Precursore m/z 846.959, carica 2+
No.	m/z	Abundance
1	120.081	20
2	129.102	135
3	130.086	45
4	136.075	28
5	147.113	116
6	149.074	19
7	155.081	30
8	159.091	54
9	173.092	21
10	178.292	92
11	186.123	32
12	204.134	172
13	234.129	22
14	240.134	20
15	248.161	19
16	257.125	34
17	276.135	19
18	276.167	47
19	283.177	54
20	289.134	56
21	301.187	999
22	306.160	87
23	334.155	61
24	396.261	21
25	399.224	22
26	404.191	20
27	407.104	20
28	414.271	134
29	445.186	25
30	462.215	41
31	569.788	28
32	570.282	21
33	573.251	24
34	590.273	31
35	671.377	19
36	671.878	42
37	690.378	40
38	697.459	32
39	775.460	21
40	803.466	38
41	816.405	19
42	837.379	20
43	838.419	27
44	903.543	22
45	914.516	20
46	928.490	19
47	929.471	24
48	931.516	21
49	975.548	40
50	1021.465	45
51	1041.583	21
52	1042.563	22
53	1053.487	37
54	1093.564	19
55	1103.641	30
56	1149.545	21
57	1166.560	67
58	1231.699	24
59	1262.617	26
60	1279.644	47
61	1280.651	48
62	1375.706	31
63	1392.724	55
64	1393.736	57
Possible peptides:
1. WFQQKYDGIILPGK | near certain
Mods: none | Calculated mass: 1691.9035 Da | Protein match: Large ribosomal subunit protein uL5 (Rpl11, Q9CXW4) | Location: 165-178 | Precursor neutral mass: 1691.903 Da | Order not shown by the fragments: W1-F2, Y6-D7
Peak assignments:
- imm(F), 120.081
- y1-H2O, 129.102
- y1-NH3, 130.086
- imm(Y), 136.075
- y1, 147.113
- int(PG), 155.081
- imm(W), 159.091
- y2-H2O, 186.123
- y2, 204.134
- int(QQ), 257.125
- int(FQ), 276.135
- y3-H2O, 283.177
- y3, 301.187
- a2, 306.160
- b2, 334.155
- y4-H2O, 396.261
- int(DGII), 399.224
- int(FQQ), 404.191
- y4, 414.271
- b3-NH3, 445.186
- b3, 462.215
- b4-NH3, 573.251
- b4, 590.273
- y12-H2O++, 671.377
- y12-NH3++, 671.878
- y7, 697.459
- y9, 975.548
- b8, 1053.487
- y10, 1103.641
- b9-NH3, 1149.545
- b9, 1166.560
- y11, 1231.699
- b10-NH3, 1262.617
- b10, 1279.644
- b10 isotope, 1280.651
- b11-NH3, 1375.706
- b11, 1392.724
- b11 isotope, 1393.736

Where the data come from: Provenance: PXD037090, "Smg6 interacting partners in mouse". The sample was prepared from Mus musculus. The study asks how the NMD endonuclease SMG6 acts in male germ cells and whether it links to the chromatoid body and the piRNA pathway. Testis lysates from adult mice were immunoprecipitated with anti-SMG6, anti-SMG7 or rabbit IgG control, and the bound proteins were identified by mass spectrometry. Sample details: material: chromatoid body from testis; genotype: control (Smg6 floxed, Ngn3-Cre negative); extract: DDX4 immunoprecipitation (chromatoid body isolation). Peptides were produced with trypsin as the protease. The instrument in this experiment was LTQ Orbitrap Elite; ions were fragmented by HCD.